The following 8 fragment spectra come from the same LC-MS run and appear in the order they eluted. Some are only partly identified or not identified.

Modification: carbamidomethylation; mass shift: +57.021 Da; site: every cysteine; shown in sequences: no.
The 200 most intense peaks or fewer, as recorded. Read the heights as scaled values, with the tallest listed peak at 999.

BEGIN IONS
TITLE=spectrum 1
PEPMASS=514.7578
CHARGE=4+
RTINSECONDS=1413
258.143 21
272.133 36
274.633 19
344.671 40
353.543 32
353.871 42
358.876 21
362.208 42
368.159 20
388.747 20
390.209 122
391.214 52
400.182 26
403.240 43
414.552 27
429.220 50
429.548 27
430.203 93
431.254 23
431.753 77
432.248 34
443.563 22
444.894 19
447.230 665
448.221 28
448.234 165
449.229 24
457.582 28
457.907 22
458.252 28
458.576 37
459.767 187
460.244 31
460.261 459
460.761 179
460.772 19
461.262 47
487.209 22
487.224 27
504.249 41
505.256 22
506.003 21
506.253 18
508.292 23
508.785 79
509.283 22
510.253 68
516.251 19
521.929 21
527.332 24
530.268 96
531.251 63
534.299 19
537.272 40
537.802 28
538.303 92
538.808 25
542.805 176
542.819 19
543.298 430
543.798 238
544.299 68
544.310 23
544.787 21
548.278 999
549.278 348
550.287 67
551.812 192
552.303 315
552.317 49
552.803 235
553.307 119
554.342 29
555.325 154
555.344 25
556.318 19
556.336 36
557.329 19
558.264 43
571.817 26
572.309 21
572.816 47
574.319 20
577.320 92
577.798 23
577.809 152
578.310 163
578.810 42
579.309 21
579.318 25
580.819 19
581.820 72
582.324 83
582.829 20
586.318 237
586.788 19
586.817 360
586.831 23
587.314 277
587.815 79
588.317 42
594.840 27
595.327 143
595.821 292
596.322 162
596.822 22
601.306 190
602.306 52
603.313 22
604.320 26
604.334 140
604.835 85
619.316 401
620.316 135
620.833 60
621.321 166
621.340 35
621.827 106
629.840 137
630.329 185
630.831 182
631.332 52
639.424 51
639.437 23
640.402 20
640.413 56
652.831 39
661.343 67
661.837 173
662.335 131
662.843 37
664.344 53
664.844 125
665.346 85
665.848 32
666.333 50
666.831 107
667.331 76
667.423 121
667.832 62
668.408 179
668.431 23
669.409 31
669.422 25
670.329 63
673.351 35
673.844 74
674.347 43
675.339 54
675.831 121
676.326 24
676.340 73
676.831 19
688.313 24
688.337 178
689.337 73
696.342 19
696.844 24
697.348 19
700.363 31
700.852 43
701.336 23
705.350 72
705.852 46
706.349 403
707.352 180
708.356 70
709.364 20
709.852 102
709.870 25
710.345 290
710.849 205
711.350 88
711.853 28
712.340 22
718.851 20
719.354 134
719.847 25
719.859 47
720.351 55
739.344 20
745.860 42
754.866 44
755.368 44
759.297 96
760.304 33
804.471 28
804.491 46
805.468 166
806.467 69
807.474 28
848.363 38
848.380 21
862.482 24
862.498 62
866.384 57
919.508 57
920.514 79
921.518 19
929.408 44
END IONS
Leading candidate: RVLGQ(deam)LHGGPSSCSATGTNR
P(correct): 0.95
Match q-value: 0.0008
Protein match: Protease 1 (P15636)
Residues: 409-428
Organism: Achromobacter lyticus
Residues whose order the peaks leave open: R1-Q5, T18-R20
Ions assigned: 272.133 (y2-NH3) | 344.671 (y7-H2O 2+) | 390.209 (y3) | 391.214 (y3 iso1) | 403.240 (b7 2+) | 429.220 (y4-H2O) | 430.203 (y4-NH3) | 431.753 (b8 2+) | 447.230 (y4) | 448.234 (y4 iso1) | 460.261 (b9 2+) | 460.761 (b9 2+ iso1) | 461.262 (b9 2+ iso2) | 508.785 (b10 2+) | 509.283 (b10 2+ iso1) | 510.253 (p-H2O 4+) | 527.332 (a5) | 530.268 (y5-H2O) | 531.251 (y5-NH3) | 537.272 (b16 3+) | 538.303 (b5-NH3) | 543.298 (b11-H2O 2+) | 543.798 (b11-H2O 2+ iso1) | 544.299 (b11-H2O 2+ iso2) | 548.278 (y5) | 549.278 (y5 iso1) | 552.303 (b11 2+) | 552.803 (b11 2+ iso1) | 553.307 (b11 2+ iso2) | 555.325 (b5) | 586.817 (b12-H2O 2+) | 587.314 (b12-H2O 2+ iso1) | 587.815 (b12-H2O 2+ iso2) | 588.317 (b12-H2O 2+ iso3) | 595.821 (b12 2+) | 596.322 (b12 2+ iso1) | 596.822 (b12 2+ iso2) | 601.306 (y6-H2O) | 602.306 (y6-H2O iso1) | 603.313 (y6-H2O iso2) | 619.316 (y6) | 620.316 (y6 iso1) | 640.413 (a6) | 666.831 (b13-H2O 2+) | 667.331 (b13-H2O 2+ iso1) | 667.832 (b13-H2O 2+ iso2) | 668.408 (b6) | 669.409 (b6 iso1) | 675.831 (b13 2+) | 676.326 (b13 2+ iso1) | 676.831 (b13 2+ iso2) | 688.337 (y7-H2O) | 689.337 (y7-H2O iso1) | 706.349 (y7) | 707.352 (y7 iso1) | 708.356 (y7 iso2) | 709.364 (y7 iso3) | 710.345 (b14-H2O 2+) | 710.849 (b14-H2O 2+ iso1) | 711.350 (b14-H2O 2+ iso2) | 711.853 (b14-H2O 2+ iso3) | 719.354 (b14 2+) | 719.859 (b14 2+ iso1) | 745.860 (b15-H2O 2+) | 754.866 (b15 2+) | 755.368 (b15 2+ iso1) | 805.468 (b7) | 806.467 (b7 iso1) | 807.474 (b7 iso2) | 848.363 (y8-H2O) | 862.498 (b8) | 866.384 (y8) | 919.508 (b9)

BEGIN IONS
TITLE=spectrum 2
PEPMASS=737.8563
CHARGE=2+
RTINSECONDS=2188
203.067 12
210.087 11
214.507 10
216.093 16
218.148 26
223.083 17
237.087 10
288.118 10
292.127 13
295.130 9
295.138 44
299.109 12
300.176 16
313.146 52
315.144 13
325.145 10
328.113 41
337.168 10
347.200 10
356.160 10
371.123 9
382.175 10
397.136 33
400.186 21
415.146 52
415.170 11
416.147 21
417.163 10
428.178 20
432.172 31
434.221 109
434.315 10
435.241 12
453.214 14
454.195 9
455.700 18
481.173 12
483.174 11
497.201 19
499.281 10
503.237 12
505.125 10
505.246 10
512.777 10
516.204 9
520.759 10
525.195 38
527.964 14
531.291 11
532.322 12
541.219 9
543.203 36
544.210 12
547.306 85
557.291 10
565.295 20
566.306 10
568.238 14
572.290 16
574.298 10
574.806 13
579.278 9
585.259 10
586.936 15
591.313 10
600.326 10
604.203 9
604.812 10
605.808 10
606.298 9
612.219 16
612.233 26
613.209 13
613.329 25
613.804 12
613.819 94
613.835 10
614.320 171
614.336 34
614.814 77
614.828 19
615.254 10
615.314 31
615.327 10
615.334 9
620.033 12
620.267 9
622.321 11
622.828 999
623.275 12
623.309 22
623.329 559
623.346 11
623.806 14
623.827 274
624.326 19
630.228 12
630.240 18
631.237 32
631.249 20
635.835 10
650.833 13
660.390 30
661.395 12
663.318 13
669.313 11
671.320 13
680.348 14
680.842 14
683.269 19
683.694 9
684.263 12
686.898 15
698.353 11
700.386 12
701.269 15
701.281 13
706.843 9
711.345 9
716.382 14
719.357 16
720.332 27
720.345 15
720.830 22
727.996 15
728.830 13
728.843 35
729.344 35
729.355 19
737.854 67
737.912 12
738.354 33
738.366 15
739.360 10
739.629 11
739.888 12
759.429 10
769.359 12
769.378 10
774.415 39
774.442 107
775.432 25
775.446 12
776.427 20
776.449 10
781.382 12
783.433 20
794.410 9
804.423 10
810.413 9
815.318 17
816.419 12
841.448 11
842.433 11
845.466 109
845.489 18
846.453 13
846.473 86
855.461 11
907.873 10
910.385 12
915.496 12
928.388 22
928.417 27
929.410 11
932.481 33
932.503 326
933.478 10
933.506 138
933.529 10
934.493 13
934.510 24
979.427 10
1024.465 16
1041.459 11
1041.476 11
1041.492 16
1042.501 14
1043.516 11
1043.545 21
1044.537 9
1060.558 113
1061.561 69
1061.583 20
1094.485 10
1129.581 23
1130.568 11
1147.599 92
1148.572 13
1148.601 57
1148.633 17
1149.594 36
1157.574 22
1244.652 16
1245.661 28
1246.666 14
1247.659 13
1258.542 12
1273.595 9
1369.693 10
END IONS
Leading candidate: DDPSQSTNVLGE(me)AK
P(correct): 0.75
Ions assigned: 203.067 (a2) | 218.148 (y2) | 328.113 (b3) | 397.136 (b4-H2O) | 400.186 (internal-PSQS) | 415.146 (b4) | 416.147 (b4 iso1) | 428.178 (internal-DPSQ) | 525.195 (b5-H2O) | 543.203 (b5) | 544.210 (b5 iso1) | 565.295 (y11-H2O 2+) | 574.298 (y11 2+) | 612.219 (b6-H2O) | 613.209 (b6-NH3) | 613.819 (y12-H2O 2+) | 614.320 (y12-NH3 2+) | 622.828 (y12 2+) | 623.329 (y12 2+ iso1) | 623.827 (y12 2+ iso2) | 624.326 (y12 2+ iso3) | 630.240 (b6) | 680.348 (y13 2+) | 728.843 (p-H2O 2+) | 729.344 (p-NH3 2+) | 737.854 (p 2+) | 738.354 (p 2+ iso1) | 845.466 (y8) | 846.473 (y8 iso1) | 915.496 (y9-NH3) | 932.503 (y9) | 933.506 (y9 iso1) | 934.510 (y9 iso2) | 1043.545 (y10-NH3) | 1060.558 (y10) | 1061.561 (y10 iso1) | 1129.581 (y11-H2O) | 1130.568 (y11-NH3) | 1147.599 (y11) | 1148.601 (y11 iso1) | 1244.652 (y12)

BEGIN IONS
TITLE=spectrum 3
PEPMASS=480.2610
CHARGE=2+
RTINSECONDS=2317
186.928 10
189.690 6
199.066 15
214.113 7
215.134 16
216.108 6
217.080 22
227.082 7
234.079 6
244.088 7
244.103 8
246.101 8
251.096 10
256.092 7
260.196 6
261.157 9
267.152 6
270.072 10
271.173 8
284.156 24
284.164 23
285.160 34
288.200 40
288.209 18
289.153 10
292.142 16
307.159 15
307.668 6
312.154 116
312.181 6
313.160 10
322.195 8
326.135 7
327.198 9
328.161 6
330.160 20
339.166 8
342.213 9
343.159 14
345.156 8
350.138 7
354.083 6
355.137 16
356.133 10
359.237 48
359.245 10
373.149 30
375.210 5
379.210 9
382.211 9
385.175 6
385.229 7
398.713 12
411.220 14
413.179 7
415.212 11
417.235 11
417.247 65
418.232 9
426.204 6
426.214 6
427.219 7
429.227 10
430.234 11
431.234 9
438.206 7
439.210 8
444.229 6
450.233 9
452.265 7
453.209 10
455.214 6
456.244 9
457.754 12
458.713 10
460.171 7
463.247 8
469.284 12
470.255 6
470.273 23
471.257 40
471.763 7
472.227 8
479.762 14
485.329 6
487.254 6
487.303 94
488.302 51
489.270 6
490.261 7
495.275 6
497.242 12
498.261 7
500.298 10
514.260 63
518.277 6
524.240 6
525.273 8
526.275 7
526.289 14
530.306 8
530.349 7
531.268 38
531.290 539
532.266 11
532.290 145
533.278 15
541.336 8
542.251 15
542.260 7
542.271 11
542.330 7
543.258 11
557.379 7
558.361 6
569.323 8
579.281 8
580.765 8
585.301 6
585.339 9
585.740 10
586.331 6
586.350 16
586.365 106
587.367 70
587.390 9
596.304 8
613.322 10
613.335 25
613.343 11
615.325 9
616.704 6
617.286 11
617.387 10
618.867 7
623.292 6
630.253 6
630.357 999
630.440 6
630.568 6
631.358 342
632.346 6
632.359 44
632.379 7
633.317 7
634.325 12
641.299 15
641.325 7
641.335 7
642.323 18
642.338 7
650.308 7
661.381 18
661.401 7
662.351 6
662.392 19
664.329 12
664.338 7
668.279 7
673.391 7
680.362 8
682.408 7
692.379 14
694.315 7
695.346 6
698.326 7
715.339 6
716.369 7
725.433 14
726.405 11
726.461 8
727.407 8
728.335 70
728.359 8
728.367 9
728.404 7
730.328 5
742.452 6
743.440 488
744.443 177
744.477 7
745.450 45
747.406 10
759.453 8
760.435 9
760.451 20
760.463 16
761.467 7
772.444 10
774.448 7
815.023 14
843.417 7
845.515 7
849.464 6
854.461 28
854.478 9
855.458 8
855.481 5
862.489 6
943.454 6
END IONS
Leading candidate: EGWVQALR at M+1
P(correct): 0.55
Ions assigned: 271.173 (y2-NH3) | 288.200 (y2) | 342.213 (y3-NH3) | 345.156 (a3) | 355.137 (b3-H2O) | 359.237 (y3) | 373.149 (b3) | 469.284 (y4-H2O) | 470.273 (y4-NH3) | 487.303 (y4) | 488.302 (y4 iso1) | 586.365 (y5) | 587.367 (y5 iso1) | 772.444 (y6)

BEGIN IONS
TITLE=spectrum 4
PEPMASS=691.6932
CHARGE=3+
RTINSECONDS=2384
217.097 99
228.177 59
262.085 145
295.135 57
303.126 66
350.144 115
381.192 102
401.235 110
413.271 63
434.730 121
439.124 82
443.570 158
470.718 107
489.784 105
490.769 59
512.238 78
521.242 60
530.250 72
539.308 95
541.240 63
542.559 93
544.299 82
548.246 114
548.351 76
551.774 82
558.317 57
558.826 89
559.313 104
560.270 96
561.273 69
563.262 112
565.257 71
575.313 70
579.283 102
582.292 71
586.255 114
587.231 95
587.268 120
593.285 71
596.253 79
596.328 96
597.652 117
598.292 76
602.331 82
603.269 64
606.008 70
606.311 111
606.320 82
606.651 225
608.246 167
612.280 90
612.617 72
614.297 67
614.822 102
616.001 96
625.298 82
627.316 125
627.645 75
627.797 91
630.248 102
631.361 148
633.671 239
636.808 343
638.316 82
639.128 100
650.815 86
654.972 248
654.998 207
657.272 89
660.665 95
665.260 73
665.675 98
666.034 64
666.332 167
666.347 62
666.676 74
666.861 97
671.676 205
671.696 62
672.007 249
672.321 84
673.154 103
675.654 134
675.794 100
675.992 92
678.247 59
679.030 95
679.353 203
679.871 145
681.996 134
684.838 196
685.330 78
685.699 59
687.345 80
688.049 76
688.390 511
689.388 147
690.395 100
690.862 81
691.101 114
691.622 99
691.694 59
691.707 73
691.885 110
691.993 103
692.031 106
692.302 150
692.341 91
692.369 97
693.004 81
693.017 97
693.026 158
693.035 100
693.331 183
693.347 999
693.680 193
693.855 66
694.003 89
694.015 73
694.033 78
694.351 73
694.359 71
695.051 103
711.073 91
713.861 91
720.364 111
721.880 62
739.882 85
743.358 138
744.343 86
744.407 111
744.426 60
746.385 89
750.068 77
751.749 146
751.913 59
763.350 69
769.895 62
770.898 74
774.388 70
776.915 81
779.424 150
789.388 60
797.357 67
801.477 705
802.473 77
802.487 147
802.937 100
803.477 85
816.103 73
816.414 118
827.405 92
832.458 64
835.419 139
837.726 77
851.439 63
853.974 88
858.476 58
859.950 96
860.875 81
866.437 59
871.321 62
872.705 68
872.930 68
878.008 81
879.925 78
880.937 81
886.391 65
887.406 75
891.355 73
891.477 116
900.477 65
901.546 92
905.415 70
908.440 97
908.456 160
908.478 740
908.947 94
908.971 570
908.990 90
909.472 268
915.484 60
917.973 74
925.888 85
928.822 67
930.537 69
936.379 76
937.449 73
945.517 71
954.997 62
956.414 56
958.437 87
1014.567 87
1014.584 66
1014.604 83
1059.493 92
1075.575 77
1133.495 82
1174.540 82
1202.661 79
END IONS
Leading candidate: none found

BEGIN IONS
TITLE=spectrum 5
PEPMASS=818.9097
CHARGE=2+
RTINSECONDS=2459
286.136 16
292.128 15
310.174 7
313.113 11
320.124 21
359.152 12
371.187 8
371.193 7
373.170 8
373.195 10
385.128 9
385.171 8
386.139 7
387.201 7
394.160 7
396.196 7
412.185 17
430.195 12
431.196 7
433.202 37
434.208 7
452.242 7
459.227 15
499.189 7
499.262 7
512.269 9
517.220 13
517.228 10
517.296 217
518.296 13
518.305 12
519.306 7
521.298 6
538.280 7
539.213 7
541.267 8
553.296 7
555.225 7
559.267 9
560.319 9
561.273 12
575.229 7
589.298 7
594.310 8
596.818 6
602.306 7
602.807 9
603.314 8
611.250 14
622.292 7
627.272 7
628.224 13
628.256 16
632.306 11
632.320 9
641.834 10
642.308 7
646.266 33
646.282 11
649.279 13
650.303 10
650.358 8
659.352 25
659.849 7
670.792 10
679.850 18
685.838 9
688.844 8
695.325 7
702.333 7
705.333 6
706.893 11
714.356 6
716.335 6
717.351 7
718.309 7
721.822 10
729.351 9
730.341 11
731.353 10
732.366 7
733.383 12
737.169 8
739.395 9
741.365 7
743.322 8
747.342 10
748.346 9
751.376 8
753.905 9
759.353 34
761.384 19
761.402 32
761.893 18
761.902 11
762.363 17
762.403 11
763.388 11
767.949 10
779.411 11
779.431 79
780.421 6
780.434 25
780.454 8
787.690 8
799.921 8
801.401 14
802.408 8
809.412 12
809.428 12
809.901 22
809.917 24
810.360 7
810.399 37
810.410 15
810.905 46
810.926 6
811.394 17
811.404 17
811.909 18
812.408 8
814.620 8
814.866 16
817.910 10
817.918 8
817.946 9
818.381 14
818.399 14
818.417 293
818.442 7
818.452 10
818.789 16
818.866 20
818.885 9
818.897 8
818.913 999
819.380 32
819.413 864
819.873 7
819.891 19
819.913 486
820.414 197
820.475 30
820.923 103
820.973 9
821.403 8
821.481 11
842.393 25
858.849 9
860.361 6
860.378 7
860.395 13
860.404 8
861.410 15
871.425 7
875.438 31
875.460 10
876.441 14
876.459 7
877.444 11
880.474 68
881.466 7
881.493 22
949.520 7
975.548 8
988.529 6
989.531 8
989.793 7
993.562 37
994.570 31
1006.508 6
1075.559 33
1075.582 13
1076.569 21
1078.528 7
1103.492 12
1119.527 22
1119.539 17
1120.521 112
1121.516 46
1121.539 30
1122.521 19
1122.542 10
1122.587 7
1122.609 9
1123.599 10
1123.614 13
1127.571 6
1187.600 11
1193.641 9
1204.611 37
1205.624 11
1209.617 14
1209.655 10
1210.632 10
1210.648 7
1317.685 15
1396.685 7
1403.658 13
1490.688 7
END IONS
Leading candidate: N(deam)GFIQ(deam)SLKDDPSVSK
P(correct): 0.98
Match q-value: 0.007
Protein match: Immunoglobulin G-binding protein A (spa, P38507)
Residues: 297-311
Organism: Staphylococcus aureus
Residues whose order the peaks leave open: G2-F3, P11-V13
Ions assigned: 292.128 (a3) | 320.124 (b3) | 359.152 (internal-KDD) | 371.193 (internal-PSVS) | 433.202 (b4) | 434.208 (b4 iso1) | 517.296 (y5) | 518.296 (y5 iso1) | 538.280 (y10 2+) | 602.807 (y11 2+) | 603.314 (y11 2+ iso1) | 632.320 (y6) | 649.279 (b6) | 659.352 (y12 2+) | 659.849 (y12 2+ iso1) | 702.333 (b13 2+) | 729.351 (y7-H2O) | 747.342 (y7) | 748.346 (y7 iso1) | 761.402 (y14 2+) | 761.902 (y14 2+ iso1) | 762.363 (b7) | 762.403 (y14 2+ iso2) | 809.901 (p-H2O 2+) | 810.399 (p-NH3 2+) | 810.905 (p-NH3 2+ iso1) | 811.404 (p-NH3 2+ iso2) | 811.909 (p-NH3 2+ iso3) | 875.438 (y8) | 876.441 (y8 iso1) | 877.444 (y8 iso2) | 988.529 (y9) | 1075.559 (y10) | 1076.569 (y10 iso1) | 1103.492 (b10-NH3) | 1120.521 (b10) | 1121.516 (b10 iso1) | 1122.521 (b10 iso2) | 1187.600 (y11-NH3) | 1204.611 (y11) | 1205.624 (y11 iso1) | 1317.685 (y12) | 1403.658 (b13) | 1490.688 (b14)

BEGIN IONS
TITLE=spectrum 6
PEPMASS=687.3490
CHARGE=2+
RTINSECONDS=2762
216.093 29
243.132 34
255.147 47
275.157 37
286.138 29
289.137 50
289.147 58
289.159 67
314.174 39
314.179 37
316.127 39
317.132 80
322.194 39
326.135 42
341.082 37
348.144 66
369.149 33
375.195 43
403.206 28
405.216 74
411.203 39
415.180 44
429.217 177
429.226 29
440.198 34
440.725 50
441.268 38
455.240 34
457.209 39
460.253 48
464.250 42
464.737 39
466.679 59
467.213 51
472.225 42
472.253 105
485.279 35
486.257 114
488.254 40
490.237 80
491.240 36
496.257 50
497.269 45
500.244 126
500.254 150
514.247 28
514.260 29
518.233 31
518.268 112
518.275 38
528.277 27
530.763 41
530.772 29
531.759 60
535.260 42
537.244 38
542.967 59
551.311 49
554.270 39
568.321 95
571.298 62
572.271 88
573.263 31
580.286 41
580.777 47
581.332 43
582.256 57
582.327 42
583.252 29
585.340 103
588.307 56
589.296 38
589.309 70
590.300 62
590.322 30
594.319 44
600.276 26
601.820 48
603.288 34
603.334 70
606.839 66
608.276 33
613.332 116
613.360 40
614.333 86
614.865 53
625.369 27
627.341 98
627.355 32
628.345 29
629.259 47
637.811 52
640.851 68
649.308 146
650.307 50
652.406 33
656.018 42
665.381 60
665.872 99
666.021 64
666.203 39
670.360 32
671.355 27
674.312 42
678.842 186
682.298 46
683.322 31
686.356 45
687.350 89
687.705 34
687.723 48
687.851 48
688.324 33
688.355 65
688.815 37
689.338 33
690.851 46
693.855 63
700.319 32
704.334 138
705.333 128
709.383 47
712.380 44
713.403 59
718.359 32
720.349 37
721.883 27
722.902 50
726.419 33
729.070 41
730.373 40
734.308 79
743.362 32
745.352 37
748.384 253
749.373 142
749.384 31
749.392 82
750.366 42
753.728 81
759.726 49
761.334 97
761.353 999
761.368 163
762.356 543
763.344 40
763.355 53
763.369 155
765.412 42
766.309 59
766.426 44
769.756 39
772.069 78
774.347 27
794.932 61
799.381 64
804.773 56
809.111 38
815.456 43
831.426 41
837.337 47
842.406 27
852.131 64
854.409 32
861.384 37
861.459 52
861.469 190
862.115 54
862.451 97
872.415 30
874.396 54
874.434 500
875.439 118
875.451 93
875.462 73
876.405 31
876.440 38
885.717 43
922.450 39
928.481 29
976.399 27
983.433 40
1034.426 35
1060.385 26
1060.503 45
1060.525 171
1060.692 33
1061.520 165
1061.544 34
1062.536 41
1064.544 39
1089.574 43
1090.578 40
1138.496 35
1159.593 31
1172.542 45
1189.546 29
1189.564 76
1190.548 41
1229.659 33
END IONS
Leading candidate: no reliable match

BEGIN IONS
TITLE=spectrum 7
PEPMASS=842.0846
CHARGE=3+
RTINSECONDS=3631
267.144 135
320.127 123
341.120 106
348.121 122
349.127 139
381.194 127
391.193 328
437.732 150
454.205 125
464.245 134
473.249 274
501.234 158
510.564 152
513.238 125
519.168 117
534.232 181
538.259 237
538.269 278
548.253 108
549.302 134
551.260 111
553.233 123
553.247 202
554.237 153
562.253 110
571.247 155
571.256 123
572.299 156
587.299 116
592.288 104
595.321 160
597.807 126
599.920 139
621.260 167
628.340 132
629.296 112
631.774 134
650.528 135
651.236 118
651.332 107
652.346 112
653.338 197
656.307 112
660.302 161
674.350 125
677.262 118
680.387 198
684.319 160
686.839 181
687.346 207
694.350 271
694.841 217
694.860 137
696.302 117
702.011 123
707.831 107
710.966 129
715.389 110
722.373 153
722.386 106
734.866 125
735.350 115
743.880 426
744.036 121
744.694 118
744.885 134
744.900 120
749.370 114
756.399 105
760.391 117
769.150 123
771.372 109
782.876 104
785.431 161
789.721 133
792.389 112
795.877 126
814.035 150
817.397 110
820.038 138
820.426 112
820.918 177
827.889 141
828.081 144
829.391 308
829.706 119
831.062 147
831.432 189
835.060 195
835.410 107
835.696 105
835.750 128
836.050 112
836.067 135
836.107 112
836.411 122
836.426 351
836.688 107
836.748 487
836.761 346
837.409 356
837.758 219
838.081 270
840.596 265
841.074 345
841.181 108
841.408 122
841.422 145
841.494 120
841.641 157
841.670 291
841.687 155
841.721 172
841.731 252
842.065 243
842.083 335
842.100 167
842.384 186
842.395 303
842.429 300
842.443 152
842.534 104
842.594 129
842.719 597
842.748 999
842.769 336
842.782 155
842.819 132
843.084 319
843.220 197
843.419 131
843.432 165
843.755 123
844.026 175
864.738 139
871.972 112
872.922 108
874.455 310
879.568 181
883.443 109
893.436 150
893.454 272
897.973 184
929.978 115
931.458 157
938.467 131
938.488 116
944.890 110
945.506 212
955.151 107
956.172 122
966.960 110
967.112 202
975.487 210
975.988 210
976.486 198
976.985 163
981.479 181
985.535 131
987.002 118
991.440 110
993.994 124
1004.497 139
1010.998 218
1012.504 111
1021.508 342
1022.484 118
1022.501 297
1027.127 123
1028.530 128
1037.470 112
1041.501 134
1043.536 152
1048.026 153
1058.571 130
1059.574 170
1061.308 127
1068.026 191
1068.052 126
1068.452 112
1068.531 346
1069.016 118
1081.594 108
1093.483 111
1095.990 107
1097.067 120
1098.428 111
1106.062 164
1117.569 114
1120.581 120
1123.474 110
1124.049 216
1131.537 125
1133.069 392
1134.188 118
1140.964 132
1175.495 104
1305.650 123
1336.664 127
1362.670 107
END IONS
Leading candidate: unassigned

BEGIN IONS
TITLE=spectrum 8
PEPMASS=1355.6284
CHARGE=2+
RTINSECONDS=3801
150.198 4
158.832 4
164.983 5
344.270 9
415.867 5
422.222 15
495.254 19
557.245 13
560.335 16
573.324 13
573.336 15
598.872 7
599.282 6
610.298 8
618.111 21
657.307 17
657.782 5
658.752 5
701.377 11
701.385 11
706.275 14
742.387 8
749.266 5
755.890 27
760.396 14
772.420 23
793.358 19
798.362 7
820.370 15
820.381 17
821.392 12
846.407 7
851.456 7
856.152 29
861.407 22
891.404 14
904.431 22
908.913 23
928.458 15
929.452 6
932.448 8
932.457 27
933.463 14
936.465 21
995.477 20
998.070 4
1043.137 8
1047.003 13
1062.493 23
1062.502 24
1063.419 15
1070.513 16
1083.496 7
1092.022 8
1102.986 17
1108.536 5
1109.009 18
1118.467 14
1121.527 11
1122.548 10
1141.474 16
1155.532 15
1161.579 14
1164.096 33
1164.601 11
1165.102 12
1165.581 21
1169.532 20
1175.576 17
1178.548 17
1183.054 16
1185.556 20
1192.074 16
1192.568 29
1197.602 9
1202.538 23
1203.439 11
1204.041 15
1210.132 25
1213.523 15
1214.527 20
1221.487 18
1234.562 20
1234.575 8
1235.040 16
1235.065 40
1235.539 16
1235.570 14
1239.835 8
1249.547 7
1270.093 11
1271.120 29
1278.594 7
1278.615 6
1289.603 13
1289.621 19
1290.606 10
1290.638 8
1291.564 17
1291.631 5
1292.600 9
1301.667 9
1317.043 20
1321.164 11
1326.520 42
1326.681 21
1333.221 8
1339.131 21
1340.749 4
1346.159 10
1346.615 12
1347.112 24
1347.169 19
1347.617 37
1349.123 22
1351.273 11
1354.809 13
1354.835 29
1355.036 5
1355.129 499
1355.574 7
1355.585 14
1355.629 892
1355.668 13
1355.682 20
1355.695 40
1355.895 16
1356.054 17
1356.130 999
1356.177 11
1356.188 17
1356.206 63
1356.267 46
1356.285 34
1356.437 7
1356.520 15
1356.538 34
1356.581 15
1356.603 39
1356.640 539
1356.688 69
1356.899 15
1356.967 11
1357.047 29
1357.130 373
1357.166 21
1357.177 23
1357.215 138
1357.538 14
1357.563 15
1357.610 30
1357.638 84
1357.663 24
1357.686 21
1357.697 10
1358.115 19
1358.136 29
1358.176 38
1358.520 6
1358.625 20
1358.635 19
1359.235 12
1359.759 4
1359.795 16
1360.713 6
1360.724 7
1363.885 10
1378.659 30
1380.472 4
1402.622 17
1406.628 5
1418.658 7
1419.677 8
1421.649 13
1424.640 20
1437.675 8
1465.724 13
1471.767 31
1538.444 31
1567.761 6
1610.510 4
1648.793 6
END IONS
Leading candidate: GIAPEMGYLEDLEMEQ(deam)MAQSEIPK
P(correct): 0.35
Other contenders: GIAPEMGYLEDLEMEQMAQSEIPK at M+1, 0.20
Either deamidation, or the instrument picked a heavier isotope.
Ions assigned for the first candidate: 573.324 (y5) | 599.282 (b6) | 701.385 (y6) | 772.420 (y7) | 932.457 (b9) | 933.463 (b9 iso1) | 1235.040 (y21 2+) | 1235.539 (y21 2+ iso1) | 1289.603 (b12) | 1290.606 (b12 iso1) | 1292.600 (y11) | 1346.615 (p-H2O 2+) | 1347.112 (p-NH3 2+) | 1347.617 (p-NH3 2+ iso1) | 1355.629 (p 2+) | 1418.658 (b13) | 1421.649 (y12)

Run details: Material from Candidatus Lokiarchaeum ossiferum was analysed. Recorded for this sample: material: formaldehyde-crosslinked cell lysate; treatment: IgG beads (control); extract: immunoprecipitation, on-bead digest. Digestion was done with trypsin. The instrument in this experiment was timsTOF HT.